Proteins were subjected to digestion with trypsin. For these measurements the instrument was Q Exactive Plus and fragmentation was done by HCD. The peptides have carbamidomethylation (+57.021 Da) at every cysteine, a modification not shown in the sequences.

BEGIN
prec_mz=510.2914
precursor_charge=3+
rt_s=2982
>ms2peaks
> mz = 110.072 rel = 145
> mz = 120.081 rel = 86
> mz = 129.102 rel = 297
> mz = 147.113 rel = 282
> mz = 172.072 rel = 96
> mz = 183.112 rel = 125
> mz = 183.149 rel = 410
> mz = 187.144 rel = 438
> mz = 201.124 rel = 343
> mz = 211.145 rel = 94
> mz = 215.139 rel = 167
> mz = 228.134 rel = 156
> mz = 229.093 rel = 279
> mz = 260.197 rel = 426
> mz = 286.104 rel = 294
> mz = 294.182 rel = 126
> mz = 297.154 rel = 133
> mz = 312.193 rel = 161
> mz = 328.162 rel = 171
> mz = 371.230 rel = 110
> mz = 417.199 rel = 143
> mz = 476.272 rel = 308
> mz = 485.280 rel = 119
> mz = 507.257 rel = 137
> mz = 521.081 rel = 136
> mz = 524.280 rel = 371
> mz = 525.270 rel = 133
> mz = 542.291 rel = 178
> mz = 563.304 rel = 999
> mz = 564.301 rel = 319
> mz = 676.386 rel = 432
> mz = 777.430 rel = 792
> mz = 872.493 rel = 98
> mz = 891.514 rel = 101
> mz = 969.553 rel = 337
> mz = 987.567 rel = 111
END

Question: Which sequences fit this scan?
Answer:
1) LNGGVTPLTLSSELK (99%)

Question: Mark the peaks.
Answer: 147.113 = y1, 260.197 = y2, 476.272 = y4, 563.304 = y5, 676.386 = y6, 777.430 = y7, 987.567 = y9, 228.134 = b2, 542.291 = b6, 129.102 = y1-H2O, 371.230 = y3-H2O, 969.553 = y9-H2O, 485.280 = y9-H2O++, 524.280 = b6-H2O, 525.270 = b6-NH3, 172.072 = internal NG, 183.112 = internal VT-H2O, 183.149 = internal PL-CO, 187.144 = internal LT-CO, 201.124 = internal VT, 211.145 = internal PL, 215.139 = internal LT, 229.093 = internal NGG, 294.182 = internal TPL-H2O, 312.193 = internal TPL, 328.162 = internal NGGV, 417.199 = internal LSSE

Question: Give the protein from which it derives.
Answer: Soluble lytic murein transglycosylase SdpA (sdpA, A0A0H3C7P1), residues 665 to 679.

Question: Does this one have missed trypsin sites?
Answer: No, none.